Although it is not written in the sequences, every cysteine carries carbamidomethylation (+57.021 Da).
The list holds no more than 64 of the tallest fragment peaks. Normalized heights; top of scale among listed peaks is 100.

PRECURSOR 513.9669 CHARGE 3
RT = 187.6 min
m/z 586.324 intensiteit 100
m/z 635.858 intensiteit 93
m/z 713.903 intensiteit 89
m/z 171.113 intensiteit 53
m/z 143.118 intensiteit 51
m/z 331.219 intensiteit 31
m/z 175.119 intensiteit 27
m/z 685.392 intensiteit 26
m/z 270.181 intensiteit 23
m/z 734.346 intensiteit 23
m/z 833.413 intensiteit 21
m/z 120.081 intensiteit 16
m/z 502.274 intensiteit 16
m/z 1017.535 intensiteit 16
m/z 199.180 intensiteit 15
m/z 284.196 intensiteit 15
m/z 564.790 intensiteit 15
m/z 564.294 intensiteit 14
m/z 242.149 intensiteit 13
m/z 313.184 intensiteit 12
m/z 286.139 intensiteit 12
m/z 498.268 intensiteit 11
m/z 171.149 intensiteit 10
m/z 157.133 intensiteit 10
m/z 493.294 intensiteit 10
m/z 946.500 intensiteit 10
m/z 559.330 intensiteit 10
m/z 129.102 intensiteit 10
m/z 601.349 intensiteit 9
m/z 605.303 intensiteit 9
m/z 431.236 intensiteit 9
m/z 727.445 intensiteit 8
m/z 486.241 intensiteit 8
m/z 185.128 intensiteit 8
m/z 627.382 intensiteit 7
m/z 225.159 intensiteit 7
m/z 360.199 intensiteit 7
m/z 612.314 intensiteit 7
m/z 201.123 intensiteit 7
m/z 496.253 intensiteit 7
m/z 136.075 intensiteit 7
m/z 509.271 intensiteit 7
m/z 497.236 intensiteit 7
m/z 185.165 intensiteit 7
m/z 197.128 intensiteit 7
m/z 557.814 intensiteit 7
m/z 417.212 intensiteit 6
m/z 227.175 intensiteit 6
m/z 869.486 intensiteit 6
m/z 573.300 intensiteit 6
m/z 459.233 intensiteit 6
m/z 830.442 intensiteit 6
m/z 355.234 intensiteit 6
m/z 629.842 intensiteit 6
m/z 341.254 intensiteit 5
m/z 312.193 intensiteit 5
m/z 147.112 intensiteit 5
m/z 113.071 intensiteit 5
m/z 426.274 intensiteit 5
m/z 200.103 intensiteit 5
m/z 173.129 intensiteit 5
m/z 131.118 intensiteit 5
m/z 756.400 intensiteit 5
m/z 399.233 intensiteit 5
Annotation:
  175.119 y1
  331.219 y2
  559.330 y4
  493.294 y8^2
  557.814 y9^2
  586.324 y10^2
  635.858 y11^2
  685.392 y12^2
  713.903 y13^2
  171.113 b2
  270.181 b3
  426.274 b5
  756.400 y6-NH3
  869.486 y7-NH3
  143.118 a2
  286.139 internal VGE
Match: LGVVGEVIVDIDRR, probability 99%
Modified residues: none
Chemical formula: C67H118N20O21
Theoretical neutral mass: 1538.8780 Da
Matched intensity: 56%
Bond coverage: 9 of 13
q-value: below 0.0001
Order not shown by the fragments: V7-D10, I11-D12
Probably mixed in: AVIPTIITQVAAGQR (3+, m/z 513.31): b3 284.196, y3 360.199, y4 431.236, y5 502.274, y8 830.442

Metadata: Sample conditions: organism: Synechococcus; treatment: uninfected. enzyme=trypsin. The spectra come from Q Exactive, and fragmentation was by HCD.